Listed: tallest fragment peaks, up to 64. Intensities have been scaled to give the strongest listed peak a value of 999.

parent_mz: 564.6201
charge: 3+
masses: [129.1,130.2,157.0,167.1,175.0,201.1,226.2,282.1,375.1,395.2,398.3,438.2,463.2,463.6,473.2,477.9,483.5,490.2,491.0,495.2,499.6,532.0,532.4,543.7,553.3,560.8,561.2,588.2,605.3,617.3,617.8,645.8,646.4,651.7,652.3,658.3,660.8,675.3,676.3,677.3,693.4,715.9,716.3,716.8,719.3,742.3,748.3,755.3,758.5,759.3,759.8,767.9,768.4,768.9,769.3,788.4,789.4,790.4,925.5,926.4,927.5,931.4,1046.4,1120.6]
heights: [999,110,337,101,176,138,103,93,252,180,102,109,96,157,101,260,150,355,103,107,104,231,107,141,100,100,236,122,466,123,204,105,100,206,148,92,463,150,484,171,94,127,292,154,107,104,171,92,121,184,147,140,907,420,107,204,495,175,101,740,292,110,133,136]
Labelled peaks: 175.0 is y1 +R, 375.1 is y3 +TV, 490.2 is y4 +D, 605.3 is y5 +N[Deamidated], 676.3 is y6 +A, 789.4 is y7 +I, 395.2 is y7++, 926.4 is y8 +H, 463.6 is y8++, 532.4 is y9++ +H, 1120.6 is y10 +G, 561.2 is y10++, 617.8 is y11++ +L, 660.8 is y12++ +S, 768.4 is y14++ +SQ, 157.0 is b2 +GV, 473.2 is y4-NH3, 588.2 is y5-NH3, 658.3 is y6-H2O, 1046.4 is y9-NH3, 748.3 is b8-H2O, 129.1 is a2, 759.3 is b15++ or y14-H2O++, 677.3 is y6 iso1, 790.4 is y7 iso1, 927.5 is y8 iso1
Peptide call: GVSQSLGHHIAN[Deamidated]DTVR
Estimated confidence: confident
Elemental formula: C70H114N24O25
Calculated mass: 1690.8387 Da
Cleavages seen: 12 of 15
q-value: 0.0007
Protein: Nitrogenase protein alpha chain (nifD, O84929)
Location: 186-201
Neutral mass: 1690.838 Da
Order taken from the database: G1-V2, S3-Q4, T14-V15

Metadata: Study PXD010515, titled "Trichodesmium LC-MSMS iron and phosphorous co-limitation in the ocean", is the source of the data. The sample material stems from Trichodesmium erythraeum IMS101. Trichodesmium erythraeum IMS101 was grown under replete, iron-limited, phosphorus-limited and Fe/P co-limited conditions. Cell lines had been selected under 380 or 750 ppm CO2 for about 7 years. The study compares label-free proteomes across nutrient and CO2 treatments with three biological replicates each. Sample details: strain: IMS101. Proteins were subjected to digestion with trypsin. Acquired on Orbitrap Fusion. Expect fragment mass errors of up to 0.5 m/z.